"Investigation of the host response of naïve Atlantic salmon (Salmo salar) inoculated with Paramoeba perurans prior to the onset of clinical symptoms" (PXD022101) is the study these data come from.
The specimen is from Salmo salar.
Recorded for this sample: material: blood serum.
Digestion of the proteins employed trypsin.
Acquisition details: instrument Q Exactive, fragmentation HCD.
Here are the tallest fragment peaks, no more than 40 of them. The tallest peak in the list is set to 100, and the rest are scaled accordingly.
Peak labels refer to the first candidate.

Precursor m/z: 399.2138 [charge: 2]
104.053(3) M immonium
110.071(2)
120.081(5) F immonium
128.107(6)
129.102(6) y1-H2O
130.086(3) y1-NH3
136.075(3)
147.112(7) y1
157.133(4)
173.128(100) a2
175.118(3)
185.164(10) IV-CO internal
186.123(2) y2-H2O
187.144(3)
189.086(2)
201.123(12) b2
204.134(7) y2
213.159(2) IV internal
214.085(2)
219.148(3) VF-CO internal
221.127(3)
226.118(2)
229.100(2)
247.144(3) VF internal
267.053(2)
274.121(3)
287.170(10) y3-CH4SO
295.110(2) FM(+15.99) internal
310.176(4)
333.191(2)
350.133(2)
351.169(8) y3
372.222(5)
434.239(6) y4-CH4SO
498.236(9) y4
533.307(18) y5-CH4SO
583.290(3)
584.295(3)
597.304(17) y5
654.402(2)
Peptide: SIVFM(+15.99)GK (99%)
Mods: oxidation on M5
Molecular formula: C36H60N8O10S
Calculated mass: 796.4153 Da
Intensity explained: 80%
Bond coverage: 5 of 6
Protein: Alpha-1-antitrypsin homolog (LOC106608112, A0A1S3SAE4)
Taxon: Salmo salar
Residues the ladder does not order: S1-I2